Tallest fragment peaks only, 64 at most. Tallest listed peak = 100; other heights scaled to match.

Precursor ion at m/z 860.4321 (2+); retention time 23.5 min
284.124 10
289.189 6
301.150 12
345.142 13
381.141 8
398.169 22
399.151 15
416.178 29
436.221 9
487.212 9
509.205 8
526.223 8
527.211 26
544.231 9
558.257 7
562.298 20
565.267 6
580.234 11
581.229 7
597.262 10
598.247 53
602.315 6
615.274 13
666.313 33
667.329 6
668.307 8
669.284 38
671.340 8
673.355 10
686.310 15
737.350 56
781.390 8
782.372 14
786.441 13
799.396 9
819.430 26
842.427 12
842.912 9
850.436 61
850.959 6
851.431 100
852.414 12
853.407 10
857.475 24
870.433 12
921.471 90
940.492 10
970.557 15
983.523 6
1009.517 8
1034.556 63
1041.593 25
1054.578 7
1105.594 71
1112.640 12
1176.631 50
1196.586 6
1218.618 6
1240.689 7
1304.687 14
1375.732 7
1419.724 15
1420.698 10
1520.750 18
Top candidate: QATDQAALALATEM[Oxidation]AAK - secure, 99%
Bond coverage: 13 of 16 | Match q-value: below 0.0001 | Protein match: Lipoprotein (MXAN_4900, Q1D2R6) | Location: 339-355 | Organism: Myxococcus xanthus | Neutral mass: 1718.850 Da | Residues the ladder does not order: Q1-A2, A15-K17
What each peak is:
289.189,y3
436.221,y4
565.267,y5
666.313,y6
737.350,y7
850.436,y8
921.471,y9
1034.556,y10
1105.594,y11
1176.631,y12
1304.687,y13
1419.724,y14
1520.750,y15
301.150,b3
416.178,b4
615.274,b6
686.310,b7
799.396,b8
870.433,b9
983.523,b10
602.315,y6-CH4SO
673.355,y7-CH4SO
786.441,y8-CH4SO
857.475,y9-CH4SO
970.557,y10-CH4SO
1041.593,y11-CH4SO
1240.689,y13-CH4SO
284.124,b3-NH3
398.169,b4-H2O
399.151,b4-NH3
526.223,b5-H2O
527.211,b5-NH3
597.262,b6-H2O
598.247,b6-NH3
669.284,b7-NH3
781.390,b8-H2O
782.372,b8-NH3
852.414,b9-H2O
853.407,b9-NH3
851.431,prec-H2O(2+)
345.142,int. TDQ

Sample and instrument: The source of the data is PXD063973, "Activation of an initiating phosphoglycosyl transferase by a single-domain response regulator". The sample was prepared from Myxococcus xanthus DK 1622. Sample details: strain: DK1622 background; material: cells. Protein cleavage by trypsin. Instrument: Orbitrap Exploris 480 (fragmentation by HCD).